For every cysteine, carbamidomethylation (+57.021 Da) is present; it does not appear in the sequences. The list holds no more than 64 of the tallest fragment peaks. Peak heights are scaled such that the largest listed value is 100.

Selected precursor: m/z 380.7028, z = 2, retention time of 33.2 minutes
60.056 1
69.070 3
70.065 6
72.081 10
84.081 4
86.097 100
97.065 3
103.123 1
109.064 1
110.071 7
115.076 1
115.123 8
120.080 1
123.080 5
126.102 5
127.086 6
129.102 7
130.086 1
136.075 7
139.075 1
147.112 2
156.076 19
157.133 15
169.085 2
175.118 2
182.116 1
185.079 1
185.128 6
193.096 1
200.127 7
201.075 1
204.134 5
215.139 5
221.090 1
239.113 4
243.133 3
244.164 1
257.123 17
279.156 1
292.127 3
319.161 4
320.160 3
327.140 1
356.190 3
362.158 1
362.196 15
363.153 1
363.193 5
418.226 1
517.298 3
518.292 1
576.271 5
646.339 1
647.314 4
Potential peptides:
1. NAAGKDGK [80%]
Neutral mass: 759.391 Da
Matched peaks: 84.081 = Imm-K-17 | 129.102 = y1-18 | 130.086 = y1-17 | 147.112 = y1 | 204.134 = y2 | 239.113 = b3-18 | 257.123 = b3 | 279.156 = y6-18^2 | 319.161 = y3

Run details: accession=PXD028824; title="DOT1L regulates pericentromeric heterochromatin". Biological source: Mus musculus. Sample conditions: material: embryonic stem cells. The peptides result from digestion with trypsin. Measurements were performed with Q Exactive Plus as the instrument.